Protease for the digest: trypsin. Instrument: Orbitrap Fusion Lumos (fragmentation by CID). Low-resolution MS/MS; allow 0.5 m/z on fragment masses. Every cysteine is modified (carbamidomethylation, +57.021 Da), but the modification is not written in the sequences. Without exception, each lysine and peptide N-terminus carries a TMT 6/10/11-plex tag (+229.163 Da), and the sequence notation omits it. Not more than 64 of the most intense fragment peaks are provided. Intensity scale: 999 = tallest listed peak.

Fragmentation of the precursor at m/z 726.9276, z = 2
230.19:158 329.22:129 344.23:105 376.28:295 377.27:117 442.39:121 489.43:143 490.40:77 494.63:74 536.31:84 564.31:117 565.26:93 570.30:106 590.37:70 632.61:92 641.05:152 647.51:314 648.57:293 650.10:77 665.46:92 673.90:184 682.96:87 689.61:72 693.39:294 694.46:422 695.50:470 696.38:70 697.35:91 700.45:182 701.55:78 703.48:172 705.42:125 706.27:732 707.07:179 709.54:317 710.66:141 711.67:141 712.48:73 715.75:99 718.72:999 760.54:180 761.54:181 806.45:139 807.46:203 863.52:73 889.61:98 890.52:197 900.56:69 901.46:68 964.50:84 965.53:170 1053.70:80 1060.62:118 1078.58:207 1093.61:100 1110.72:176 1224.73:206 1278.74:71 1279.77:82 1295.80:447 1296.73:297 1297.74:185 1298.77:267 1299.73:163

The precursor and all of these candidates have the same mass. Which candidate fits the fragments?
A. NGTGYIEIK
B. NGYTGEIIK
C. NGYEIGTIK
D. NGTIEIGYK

C
Matched ions (b and y): 4 for A, 7 for B, 12 for C and 3 for D.

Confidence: confident
Marked peaks: y1 376.28, y2 489.43, y3 590.37, y4 647.51, y5 760.54, y6 889.61, b1 344.23, b3 564.31, b4 693.39, b5 806.45, b6 863.52, b7 964.50, b8-17 1060.62, a3 536.31